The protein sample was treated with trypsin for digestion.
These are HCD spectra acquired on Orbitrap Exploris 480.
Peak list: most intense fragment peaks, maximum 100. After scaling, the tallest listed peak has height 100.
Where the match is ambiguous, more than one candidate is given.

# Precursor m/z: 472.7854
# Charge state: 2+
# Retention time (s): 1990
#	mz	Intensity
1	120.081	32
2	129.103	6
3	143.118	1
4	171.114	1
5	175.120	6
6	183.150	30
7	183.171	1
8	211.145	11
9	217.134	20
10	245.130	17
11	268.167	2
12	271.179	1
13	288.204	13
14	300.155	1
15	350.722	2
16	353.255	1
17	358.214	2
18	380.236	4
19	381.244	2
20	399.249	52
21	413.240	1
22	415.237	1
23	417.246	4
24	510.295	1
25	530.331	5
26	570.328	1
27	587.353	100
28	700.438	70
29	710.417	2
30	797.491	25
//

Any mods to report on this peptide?
Modifications to report: none.

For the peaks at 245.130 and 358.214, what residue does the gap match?
The match is leucine or isoleucine (L/I): gap 113.084, residue mass 113.084.

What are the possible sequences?
FPIGLELR 99%

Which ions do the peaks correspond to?
Imm-F at 120.081; int. IG-CO at 143.118; int. IG at 171.114; y1 at 175.120; int. PI-CO at 183.150; int. PI at 211.145; a2 at 217.134; b2 at 245.130; int. PIG at 268.167; y2-NH3 at 271.179; y2 at 288.204; int. GLE at 300.155; y6^2+ at 350.722; b3 at 358.214; y7^2+ at 399.249; int. IGLE at 413.240; b4 at 415.237; y3 at 417.246; int. PIGLE at 510.295; y4 at 530.331; y5-NH3 at 570.328; y5 at 587.353; y6 at 700.438; y7 at 797.491

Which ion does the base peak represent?
The ion at m/z 587.353 is y5, corresponding to the last 5 residues (GLELR), charge 1+.

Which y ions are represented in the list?
y1, y2, y3, y4, y5, y6 and y7.

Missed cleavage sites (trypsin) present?
Count: 0.

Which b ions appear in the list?
b2, b3 and b4.